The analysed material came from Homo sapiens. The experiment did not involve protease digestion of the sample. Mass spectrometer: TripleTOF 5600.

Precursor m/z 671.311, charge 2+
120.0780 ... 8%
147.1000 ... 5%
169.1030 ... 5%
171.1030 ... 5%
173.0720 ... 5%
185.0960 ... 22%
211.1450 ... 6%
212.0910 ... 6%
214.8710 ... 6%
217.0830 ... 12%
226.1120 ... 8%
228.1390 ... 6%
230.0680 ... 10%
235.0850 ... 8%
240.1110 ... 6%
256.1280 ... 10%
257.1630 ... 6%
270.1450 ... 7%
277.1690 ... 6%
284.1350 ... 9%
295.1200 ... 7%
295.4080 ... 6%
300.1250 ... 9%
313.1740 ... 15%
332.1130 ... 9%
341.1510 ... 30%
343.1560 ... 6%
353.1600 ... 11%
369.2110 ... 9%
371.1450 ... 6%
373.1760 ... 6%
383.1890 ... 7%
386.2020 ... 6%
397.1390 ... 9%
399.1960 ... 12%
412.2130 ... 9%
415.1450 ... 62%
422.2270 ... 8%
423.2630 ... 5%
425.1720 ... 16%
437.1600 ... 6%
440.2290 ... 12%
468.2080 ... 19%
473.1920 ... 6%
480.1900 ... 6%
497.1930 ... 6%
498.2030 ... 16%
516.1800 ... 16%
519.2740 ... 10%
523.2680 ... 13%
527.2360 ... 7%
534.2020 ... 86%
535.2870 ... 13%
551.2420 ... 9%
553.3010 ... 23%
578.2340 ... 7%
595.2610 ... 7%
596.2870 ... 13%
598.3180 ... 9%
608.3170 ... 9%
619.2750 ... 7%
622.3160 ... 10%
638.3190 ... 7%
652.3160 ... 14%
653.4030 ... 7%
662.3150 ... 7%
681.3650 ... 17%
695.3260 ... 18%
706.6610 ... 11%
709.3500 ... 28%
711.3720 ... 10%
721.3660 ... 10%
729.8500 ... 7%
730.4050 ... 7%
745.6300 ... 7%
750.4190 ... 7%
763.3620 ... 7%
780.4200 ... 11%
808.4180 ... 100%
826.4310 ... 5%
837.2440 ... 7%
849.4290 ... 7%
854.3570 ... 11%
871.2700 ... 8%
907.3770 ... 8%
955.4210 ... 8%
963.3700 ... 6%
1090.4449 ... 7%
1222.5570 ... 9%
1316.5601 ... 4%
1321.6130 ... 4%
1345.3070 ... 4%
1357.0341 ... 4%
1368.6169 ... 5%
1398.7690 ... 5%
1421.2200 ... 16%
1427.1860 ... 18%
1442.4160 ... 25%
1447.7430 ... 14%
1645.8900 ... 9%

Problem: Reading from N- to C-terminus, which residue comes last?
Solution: Threonine [T].

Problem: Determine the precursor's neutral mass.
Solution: It comes to 1340.607 Da, via (m/z − 1.00728) × 2.

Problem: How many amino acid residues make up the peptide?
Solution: Peptide length = 14 residues.

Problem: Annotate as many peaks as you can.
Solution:
437.16 y4
534.20 y5 +P
211.15 b2 +LP
369.21 b4 +AS
652.32 b7 +PDA
709.35 b8 +G
808.42 b9 +V
1222.56 b13
217.08 y2-H2O
332.11 y3-H2O
516.18 y5-H2O
681.37 a8
780.42 a9
662.32 precursor-H2O^2
256.13 internal-PAS
343.16 internal-DAGV
415.15 internal-PSDD
468.21 internal-PASPD

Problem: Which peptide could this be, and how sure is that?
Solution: LPASPDAGVPSDDT
Confidence: secure, 99%

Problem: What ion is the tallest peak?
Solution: mz=808.4180; ion=b9; description=the first 9 residues (LPASPDAGV), charge 1+

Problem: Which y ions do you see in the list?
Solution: y4 and y5.

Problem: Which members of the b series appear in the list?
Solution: b2, b4, b7, b8, b9 and b13.